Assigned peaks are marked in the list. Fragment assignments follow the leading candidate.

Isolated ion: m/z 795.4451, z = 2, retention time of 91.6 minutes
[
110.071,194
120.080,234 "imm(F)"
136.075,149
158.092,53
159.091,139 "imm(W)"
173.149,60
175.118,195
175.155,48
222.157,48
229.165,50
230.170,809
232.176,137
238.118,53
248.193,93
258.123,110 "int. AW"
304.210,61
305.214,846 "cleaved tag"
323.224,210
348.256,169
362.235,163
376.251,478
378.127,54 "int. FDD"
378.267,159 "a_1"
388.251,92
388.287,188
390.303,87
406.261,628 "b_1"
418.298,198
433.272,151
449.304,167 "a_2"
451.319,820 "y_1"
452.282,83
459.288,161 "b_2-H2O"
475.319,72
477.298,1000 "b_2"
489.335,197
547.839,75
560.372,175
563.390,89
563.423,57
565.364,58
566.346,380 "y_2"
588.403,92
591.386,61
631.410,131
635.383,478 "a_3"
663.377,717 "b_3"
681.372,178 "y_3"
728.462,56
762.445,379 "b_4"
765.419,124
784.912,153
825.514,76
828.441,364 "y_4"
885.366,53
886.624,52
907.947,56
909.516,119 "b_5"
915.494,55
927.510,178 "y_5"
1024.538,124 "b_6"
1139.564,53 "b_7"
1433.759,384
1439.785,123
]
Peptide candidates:
- (tmtpro)-TAWVFDDK(tmtpro), probability 0.99
Modified residues: a TMTpro tag on the N-terminus and a TMTpro tag on K8
Elemental formula: C62[13C]14H114N12[15N]4O20
Calculated mass: 1588.8746 Da
Cleavages seen: 7 of 7
Order taken from the database: none

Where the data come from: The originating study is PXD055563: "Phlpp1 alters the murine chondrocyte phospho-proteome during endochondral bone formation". The sample originates from Mus musculus. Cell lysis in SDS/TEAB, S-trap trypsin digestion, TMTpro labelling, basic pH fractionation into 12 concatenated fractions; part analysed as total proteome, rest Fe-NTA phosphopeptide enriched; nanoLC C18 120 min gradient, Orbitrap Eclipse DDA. The peptides result from digestion with trypsin.